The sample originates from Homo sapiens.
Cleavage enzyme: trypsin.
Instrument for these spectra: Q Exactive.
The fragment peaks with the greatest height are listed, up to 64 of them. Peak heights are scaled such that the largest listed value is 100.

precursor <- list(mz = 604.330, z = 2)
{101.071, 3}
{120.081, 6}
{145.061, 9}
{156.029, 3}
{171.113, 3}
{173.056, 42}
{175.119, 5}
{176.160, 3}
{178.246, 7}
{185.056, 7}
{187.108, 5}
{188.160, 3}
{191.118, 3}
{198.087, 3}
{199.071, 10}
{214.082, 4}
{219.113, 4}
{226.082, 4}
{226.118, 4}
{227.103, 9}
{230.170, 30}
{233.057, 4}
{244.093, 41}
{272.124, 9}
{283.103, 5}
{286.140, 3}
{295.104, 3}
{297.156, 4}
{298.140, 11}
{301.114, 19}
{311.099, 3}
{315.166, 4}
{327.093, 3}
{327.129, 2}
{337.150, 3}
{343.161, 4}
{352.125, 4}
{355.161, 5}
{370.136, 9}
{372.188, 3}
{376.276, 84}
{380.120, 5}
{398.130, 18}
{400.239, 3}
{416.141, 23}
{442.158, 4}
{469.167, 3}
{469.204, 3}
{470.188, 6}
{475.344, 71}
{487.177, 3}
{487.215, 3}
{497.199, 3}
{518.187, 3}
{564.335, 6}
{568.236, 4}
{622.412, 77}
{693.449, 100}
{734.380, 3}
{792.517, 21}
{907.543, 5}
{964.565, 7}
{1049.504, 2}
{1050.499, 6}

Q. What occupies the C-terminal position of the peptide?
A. Lysine, K.

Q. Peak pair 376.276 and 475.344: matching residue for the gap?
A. The gap equals 99.068 and corresponds to valine (V), which has a residue mass of 99.068.

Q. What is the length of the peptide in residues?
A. 10 amino acid residues.

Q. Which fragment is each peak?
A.
| m/z | ion |
|---|---|
| 376.28 | y1 |
| 475.34 | y2 |
| 622.41 | y3 |
| 693.45 | y4 |
| 792.52 | y5 |
| 907.54 | y6 |
| 964.57 | y7 |
| 173.06 | b2 |
| 244.09 | b3 |
| 301.11 | b4 |
| 416.14 | b5 |
| 226.08 | b3-18 |
| 283.10 | b4-18 |
| 398.13 | b5-18 |
| 497.20 | b6-18 |
| 568.24 | b7-18 |
| 145.06 | a2 |
| 171.11 | VA internal |
| 191.12 | AF-28 internal |
| 219.11 | AF internal |
| 272.12 | GDV internal |
| 286.14 | DVA internal |
| 343.16 | AGDV internal |
| 120.08 | imm F |
| 230.17 | intact tag |

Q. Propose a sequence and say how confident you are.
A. DGAGDVAFVK[TMT6plex], near certain